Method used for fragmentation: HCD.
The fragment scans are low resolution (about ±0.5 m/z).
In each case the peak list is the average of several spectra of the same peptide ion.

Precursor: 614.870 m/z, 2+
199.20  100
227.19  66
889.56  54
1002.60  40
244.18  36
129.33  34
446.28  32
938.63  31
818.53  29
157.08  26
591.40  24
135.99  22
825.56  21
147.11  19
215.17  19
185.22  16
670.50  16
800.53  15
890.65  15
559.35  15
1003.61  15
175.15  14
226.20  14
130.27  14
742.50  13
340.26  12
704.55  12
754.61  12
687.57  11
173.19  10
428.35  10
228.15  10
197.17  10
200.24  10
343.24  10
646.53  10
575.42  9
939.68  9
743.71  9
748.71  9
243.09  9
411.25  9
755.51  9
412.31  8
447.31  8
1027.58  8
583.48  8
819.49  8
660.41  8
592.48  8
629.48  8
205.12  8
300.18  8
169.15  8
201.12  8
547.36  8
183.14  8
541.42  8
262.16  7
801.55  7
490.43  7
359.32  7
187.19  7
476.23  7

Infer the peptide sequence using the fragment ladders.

The precursor at m/z 614.870 with charge 2+ has a neutral mass of 1227.725 Da.

The y ladder begins at 19.018 (water plus a proton) and is read from the C-terminus:
y1 147.11: +128.09 = K/Q
y2 244.18: +97.07 = P
y3 343.24: +99.06 = V
y4 490.43: +147.19 = possibly F, or M(+15.99)
y5 591.40: +100.97 = T
y6 704.55: +113.15 = L/I
y7 818.53: +113.98 = N
y8 889.56: +71.03 = A
y9 1002.60: +113.04 = L/I
Delta (MH+ - last y): 226.13 = a gap, perhaps E + P, or L/I + L/I

b series, reading in from the N-terminus, initial value a proton (1.007):
b2 227.19: +226.18 = a gap, perhaps E + P, or L/I + L/I
b3 340.26: +113.07 = L/I
b4 411.25: +70.99 = A

So far the sequence reads {226.18}LANLT{147.19}VP(K/Q), with masses in place of the unread parts. L is written for L/I.

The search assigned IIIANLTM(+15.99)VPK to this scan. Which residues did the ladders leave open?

226.18 = II (calculated 226.168)
147.19 = M(+15.99) (calculated 147.035)
The whole peptide comes to 1227.726 Da, against 1227.725 measured.

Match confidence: 99%
Identified fragments: 147.11 [y1], 244.18 [y2], 343.24 [y3], 490.43 [y4], 591.40 [y5], 704.55 [y6], 818.53 [y7], 889.56 [y8], 1002.60 [y9], 227.19 [b2], 340.26 [b3], 411.25 [b4], 226.20 [y2-H2O], 199.20 [a2], 592.48 [y5 13C], 819.49 [y7 13C], 890.65 [y8 13C], 1003.61 [y9 13C]